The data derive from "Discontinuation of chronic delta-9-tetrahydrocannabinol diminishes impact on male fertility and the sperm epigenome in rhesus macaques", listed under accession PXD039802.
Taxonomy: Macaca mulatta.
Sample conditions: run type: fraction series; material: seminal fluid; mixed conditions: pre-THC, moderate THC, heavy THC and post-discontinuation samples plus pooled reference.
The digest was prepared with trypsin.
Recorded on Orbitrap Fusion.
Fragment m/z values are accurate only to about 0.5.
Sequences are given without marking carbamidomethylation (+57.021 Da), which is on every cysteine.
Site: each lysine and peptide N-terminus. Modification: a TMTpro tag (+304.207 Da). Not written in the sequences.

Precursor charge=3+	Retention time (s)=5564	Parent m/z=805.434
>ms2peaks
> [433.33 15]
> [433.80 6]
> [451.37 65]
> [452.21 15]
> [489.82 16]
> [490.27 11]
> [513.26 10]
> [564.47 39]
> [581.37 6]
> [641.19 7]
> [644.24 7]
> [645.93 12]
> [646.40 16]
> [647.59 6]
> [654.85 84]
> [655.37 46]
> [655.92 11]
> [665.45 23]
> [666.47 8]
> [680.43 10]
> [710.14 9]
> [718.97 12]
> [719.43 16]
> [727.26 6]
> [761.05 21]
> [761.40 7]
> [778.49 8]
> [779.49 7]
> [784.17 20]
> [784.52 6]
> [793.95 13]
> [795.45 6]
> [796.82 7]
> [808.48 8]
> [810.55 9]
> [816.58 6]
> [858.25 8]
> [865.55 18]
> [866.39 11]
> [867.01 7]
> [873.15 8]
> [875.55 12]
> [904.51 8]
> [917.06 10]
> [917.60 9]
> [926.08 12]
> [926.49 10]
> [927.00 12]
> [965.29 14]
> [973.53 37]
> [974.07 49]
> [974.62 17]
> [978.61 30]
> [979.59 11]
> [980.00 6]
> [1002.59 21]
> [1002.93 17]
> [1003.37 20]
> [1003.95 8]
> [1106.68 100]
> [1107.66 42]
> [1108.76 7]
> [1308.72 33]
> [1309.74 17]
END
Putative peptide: FEVQGLQPNGDEMTLK
Chance of being right: 0.99
Modifications: only the fixed ones; Molecular formula: C94[13C]14H174N22[15N]4O33S; Calculated monoisotopic mass: 2413.2808 Da; Intensity explained: 53%; Cleavages seen: 9 of 15; Stretches of unproven order: F1-E2, P8-M13
Marked peaks:
| m/z | ion |
|---|---|
| 433.33 | y1-H2O or b5^2+ |
| 451.37 | y1 |
| 452.21 | y1 isotope |
| 564.47 | y2 |
| 581.37 | b2 |
| 645.93 | y9-H2O^2+ |
| 654.85 | y9^2+ |
| 665.45 | y3 |
| 666.47 | y3 isotope |
| 680.43 | b3 |
| 718.97 | y10^2+ |
| 778.49 | y4-H2O |
| 808.48 | b4 |
| 865.55 | b5 |
| 866.39 | b5 isotope |
| 875.55 | b13^2+ |
| 917.60 | y14^2+ |
| 926.08 | b14^2+ |
| 978.61 | b6 |
| 979.59 | b6 isotope |
| 1106.68 | b7 |
| 1107.66 | b7 isotope |
| 1308.72 | y9 |
| 1309.74 | y9 isotope |